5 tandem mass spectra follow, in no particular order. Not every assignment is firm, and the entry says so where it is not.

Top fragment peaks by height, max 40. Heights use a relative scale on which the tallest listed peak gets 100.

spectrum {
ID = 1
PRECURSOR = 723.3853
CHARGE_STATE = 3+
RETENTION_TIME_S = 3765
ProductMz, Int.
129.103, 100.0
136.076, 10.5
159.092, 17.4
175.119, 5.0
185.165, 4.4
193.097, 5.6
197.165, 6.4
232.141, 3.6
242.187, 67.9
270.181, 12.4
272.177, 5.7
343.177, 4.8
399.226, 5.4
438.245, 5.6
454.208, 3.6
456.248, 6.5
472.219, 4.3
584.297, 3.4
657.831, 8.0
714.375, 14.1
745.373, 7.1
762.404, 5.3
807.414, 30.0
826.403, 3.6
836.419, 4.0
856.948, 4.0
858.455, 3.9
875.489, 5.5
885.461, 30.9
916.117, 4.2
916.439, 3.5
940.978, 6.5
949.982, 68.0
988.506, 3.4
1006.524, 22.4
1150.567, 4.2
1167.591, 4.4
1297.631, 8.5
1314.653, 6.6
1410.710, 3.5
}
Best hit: [+57.0215]-VLEGVWIFYELPNYRGR
Certainty: fairly high, 85%
Calculated mass: 2167.1215 Da | Backbone bonds with an ion: 12 of 16 | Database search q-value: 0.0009 | Protein match: Gamma-crystallin S (CRYGS, P22914) | Taxon: Homo sapiens
Identified fragments: a1 = 129.103; Y immonium = 136.076; W immonium = 159.092; y1 = 175.119; y2 = 232.141; a2 = 242.187; b2 = 270.181; internal GVW = 343.177; b3 = 399.226; y7^2 = 438.245; b4 = 456.248; internal EGVW = 472.219; y9^2 = 584.297; y10^2 = 657.831; y11^2 = 714.375; y6-17 = 745.373; y6 = 762.404; y12^2 = 807.414; y13^2 = 856.948; y7-17 = 858.455; y7 = 875.489; y14^2 = 885.461; y15-18^2 = 940.978; y15^2 = 949.982; b16-18^2 = 988.506; y16^2 = 1006.524; y9-17 = 1150.567; y9 = 1167.591; y10-17 = 1297.631; y10 = 1314.653; y11-17 = 1410.710

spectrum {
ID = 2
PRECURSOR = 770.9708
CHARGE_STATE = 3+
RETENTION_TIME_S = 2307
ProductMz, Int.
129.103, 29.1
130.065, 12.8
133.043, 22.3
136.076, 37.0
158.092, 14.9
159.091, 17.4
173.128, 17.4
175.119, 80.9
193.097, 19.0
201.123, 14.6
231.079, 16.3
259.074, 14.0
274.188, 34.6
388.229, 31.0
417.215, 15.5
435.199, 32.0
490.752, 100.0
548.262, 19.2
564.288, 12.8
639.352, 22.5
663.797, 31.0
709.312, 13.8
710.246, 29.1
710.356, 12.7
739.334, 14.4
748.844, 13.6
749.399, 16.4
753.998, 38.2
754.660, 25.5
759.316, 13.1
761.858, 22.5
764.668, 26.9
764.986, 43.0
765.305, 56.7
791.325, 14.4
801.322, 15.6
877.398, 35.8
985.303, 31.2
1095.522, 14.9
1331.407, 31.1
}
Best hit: RYDC[+57.0215]DC[+57.0215]DC[+57.0215]ADFH[+57.0215]TYLSR
Certainty: fairly high, 90%
Calculated mass: 2309.8888 Da | Backbone bonds with an ion: 8 of 16 | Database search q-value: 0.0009 | Protein match: Gamma-crystallin S (CRYGS, P22914) | Taxon: Homo sapiens
Identified fragments: C(cam) immonium = 133.043; Y immonium = 136.076; y1-17 = 158.092; internal LS-28 = 173.128; y1 = 175.119; internal LS = 201.123; y6^2 = 417.215; b3 = 435.199; y7^2 = 490.752; y8^2 = 548.262; y5 = 639.352; y10^2 = 663.797; b5 = 710.246; precursor-17^3 = 765.305; y12^2 = 801.322; b7 = 985.303; y8 = 1095.522; b10 = 1331.407

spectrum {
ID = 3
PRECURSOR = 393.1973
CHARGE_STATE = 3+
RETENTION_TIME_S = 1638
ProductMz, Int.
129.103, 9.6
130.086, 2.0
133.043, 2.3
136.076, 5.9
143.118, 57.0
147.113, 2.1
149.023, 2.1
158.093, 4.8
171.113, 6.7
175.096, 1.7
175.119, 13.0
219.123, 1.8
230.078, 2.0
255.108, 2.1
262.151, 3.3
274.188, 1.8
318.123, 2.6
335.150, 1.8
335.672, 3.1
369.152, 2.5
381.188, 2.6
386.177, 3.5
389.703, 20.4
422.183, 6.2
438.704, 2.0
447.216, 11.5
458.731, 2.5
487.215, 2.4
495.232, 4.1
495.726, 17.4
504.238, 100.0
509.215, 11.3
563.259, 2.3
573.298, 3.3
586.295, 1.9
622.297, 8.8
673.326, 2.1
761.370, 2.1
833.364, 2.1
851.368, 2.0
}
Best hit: GLNDRLSSC[+57.0215]R
Certainty: high, 99%
Calculated mass: 1176.5670 Da | Backbone bonds with an ion: 8 of 9 | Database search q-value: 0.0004 | Protein match: Gamma-crystallin S (CRYGS, P22914) | Taxon: Homo sapiens | Peptide ends: one end was not made by the enzyme
Identified fragments: C(cam) immonium = 133.043; a2 = 143.118; y1-17 = 158.093; b2 = 171.113; y1 = 175.119; internal ND = 230.078; y4^2 = 255.108; y2-17 = 318.123; y2 = 335.150; y6-17^2 = 381.188; internal NDR = 386.177; y6^2 = 389.703; y3 = 422.183; y7-17^2 = 438.704; y7^2 = 447.216; y8-18^2 = 495.232; y8-17^2 = 495.726; y8^2 = 504.238; y4 = 509.215; y5 = 622.297; y6-17 = 761.370

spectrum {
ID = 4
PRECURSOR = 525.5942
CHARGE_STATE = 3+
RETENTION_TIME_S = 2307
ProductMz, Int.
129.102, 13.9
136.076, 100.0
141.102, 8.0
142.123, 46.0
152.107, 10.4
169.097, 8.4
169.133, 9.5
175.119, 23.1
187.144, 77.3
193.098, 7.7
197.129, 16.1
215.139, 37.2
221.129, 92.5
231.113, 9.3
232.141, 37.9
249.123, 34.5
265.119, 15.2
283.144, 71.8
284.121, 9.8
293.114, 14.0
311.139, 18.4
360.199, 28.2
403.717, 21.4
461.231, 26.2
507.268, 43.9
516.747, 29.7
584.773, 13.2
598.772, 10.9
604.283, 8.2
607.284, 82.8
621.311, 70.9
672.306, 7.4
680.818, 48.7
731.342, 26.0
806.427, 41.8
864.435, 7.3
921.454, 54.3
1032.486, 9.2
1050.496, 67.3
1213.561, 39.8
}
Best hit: ITFYEDK[+57.0215]NFQGR
Certainty: fairly high, 90%
Calculated mass: 1573.7525 Da | Backbone bonds with an ion: 11 of 11 | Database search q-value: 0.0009 | Protein match: Gamma-crystallin S (CRYGS, P22914) | Taxon: Homo sapiens
Identified fragments: Y immonium = 136.076; y1 = 175.119; a2 = 187.144; b2-18 = 197.129; b2 = 215.139; internal TF-28 = 221.129; internal TF-18 = 231.113; y2 = 232.141; internal TF = 249.123; internal YE-28 = 265.119; internal FY-28 = 283.144; internal YE = 293.114; internal FY = 311.139; y3 = 360.199; y6^2 = 403.717; y7^2 = 461.231; y4 = 507.268; y8-18^2 = 516.747; y9-17^2 = 598.772; y5-17 = 604.283; y9^2 = 607.284; y5 = 621.311; y10^2 = 680.818; y11^2 = 731.342; y6 = 806.427; y7 = 921.454; y8-18 = 1032.486; y8 = 1050.496; y9 = 1213.561

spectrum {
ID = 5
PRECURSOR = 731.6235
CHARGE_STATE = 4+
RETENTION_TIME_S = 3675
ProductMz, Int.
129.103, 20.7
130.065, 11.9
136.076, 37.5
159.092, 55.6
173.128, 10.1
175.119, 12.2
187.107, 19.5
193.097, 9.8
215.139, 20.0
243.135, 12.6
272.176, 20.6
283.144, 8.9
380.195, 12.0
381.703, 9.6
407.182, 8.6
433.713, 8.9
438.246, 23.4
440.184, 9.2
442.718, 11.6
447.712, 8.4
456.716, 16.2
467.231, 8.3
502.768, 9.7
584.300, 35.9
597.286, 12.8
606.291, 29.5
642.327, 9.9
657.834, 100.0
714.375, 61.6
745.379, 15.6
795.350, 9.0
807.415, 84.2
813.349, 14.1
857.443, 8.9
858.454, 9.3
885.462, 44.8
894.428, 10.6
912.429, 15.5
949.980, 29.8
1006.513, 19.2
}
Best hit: EIHSC[+57.0215]K[+58.0055]VLEGVWIFYELPNYRGR
Certainty: medium, 75%
Identified fragments: Y immonium = 136.076; W immonium = 159.092; y1 = 175.119; a2 = 215.139; b2 = 243.135; b3 = 380.195; y6^2 = 381.703; b6^2 = 407.182; y7^2 = 438.246; internal FYE = 440.184; b7-18^2 = 447.712; b7^2 = 456.716; b4 = 467.231; y8^2 = 502.768; y9^2 = 584.300; b10-18^2 = 597.286; b10^2 = 606.291; y10^2 = 657.834; y11^2 = 714.375; y6-17 = 745.379; b6-18 = 795.350; y12^2 = 807.415; b6 = 813.349; y7-17 = 858.454; y14^2 = 885.462; b7 = 912.429; y15^2 = 949.980; y16^2 = 1006.513

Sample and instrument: The biological source of the sample is Homo sapiens. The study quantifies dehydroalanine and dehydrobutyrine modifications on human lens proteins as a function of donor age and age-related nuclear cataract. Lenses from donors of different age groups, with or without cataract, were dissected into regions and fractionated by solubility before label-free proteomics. The proteins underwent trypsin digestion. Data were collected with HCD fragmentation on Q Exactive.